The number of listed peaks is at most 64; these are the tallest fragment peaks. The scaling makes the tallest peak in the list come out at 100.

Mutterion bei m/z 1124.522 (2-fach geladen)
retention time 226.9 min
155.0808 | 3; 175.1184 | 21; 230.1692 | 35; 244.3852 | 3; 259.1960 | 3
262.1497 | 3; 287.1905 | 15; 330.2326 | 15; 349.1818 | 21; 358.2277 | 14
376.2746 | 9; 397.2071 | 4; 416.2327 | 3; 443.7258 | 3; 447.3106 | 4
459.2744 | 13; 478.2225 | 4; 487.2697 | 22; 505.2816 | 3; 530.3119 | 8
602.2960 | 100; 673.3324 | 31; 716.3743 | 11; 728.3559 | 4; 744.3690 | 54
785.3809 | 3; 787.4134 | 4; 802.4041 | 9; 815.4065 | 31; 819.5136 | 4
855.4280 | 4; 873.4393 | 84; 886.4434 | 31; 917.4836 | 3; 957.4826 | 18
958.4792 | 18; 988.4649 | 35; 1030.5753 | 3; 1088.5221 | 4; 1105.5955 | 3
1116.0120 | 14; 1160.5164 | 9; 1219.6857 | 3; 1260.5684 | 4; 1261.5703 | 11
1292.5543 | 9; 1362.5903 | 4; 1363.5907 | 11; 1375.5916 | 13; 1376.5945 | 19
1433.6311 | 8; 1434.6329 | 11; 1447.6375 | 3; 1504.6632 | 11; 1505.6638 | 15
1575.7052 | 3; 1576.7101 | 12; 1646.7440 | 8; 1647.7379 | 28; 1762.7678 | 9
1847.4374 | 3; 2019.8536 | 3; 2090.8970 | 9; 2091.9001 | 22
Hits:
1. (tmt)-GAEDAAAAAMGDDAGPGIESSR (confidence 99%)
Mods: a TMT 6/10/11-plex tag on the N-terminus
Molecular formula: C87[13C]4H147N26[15N]O37S
Calculated mass: 2247.0276 Da
Explained intensity: 81%
From protein: Dynein axonemal intermediate chain 4 (BOP5, Q5XPS1)
Observed mass: 2247.029 Da
Residues whose order the peaks leave open: G11-D12, G15-I18
Fragment matches:
| m/z | ion |
|---|---|
| 155.0808 | internal-GP |
| 175.1184 | y1+ |
| 230.1692 | whole tag |
| 259.1960 | a1+ |
| 262.1497 | y2+ |
| 287.1905 | b1+ |
| 330.2326 | a2+ |
| 349.1818 | y3+ |
| 358.2277 | b2+ |
| 397.2071 | internal-PGIE |
| 459.2744 | a3+ |
| 478.2225 | y4+ |
| 487.2697 | b3+ |
| 602.2960 | b4+ |
| 673.3324 | b5+ |
| 716.3743 | a6+ |
| 728.3559 | y7-NH3+ |
| 744.3690 | b6+ |
| 785.3809 | y8-NH3+ |
| 787.4134 | a7+ |
| 802.4041 | y8+ |
| 815.4065 | b7+ |
| 855.4280 | y9-H2O+ |
| 873.4393 | y9+ |
| 886.4434 | b8+ |
| 957.4826 | b9+ |
| 958.4792 | b9+ M+1 |
| 988.4649 | y10+ |
| 1088.5221 | b10+ |
| 1116.0120 | prec-NH3++ |
| 1160.5164 | y12+ |
| 1260.5684 | b12+ |
| 1362.5903 | y14+ |
| 1375.5916 | b13+ |
| 1376.5945 | b13+ M+1 |
| 1433.6311 | y15+ |
| 1434.6329 | y15+ M+1 |
| 1504.6632 | y16+ |
| 1505.6638 | y16+ M+1 |
| 1575.7052 | y17+ |
| 1646.7440 | y18+ |

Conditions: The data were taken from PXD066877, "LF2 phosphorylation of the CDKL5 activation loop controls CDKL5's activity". Derived from Chlamydomonas reinhardtii. Sample conditions: method: TMT 6-plex, Q Exactive Plus. The sample was digested using trypsin. For these spectra the fragmentation method was HCD.